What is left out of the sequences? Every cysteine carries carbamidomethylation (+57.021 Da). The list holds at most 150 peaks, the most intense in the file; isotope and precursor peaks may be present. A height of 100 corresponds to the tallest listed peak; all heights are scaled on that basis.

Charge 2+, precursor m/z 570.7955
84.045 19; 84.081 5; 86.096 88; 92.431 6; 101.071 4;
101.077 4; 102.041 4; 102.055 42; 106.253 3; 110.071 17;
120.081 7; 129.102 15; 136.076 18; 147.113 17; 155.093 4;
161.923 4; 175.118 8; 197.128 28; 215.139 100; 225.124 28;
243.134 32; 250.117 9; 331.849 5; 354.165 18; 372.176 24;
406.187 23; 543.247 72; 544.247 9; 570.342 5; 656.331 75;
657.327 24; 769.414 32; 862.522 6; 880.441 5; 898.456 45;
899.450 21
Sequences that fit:
1. EIEIIHCAR - very strong
Elemental formula: C48H81N15O15S; Calculated monoisotopic mass: 1139.5757 Da; Mass error: +0.6 ppm; Cleavages seen: 6 of 8; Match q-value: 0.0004; Protein match: Transcription termination/antitermination protein NusA (nusA, P55977); Location: 223-231; Taxon: Helicobacter pylori; Precursor neutral mass: 1139.576 Da; Residues the ladder does not order: E1-I2, C7-A8
Fragment matches: 84.045 [E-H2O immonium] | 86.096 [L/I immonium] | 102.055 [a1] | 110.071 [H immonium] | 175.118 [y1] | 215.139 [a2] | 225.124 [b2-H2O] | 243.134 [b2] | 354.165 [b3-H2O] | 372.176 [b3] | 406.187 [y3] | 543.247 [y4] | 544.247 [y4 M+1] | 656.331 [y5] | 769.414 [y6] | 880.441 [y7-H2O] | 898.456 [y7]

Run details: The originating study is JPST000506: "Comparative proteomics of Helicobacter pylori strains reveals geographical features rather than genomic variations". Recorded for this sample: organism: Helicobacter pylori. The proteins were cleaved with trypsin.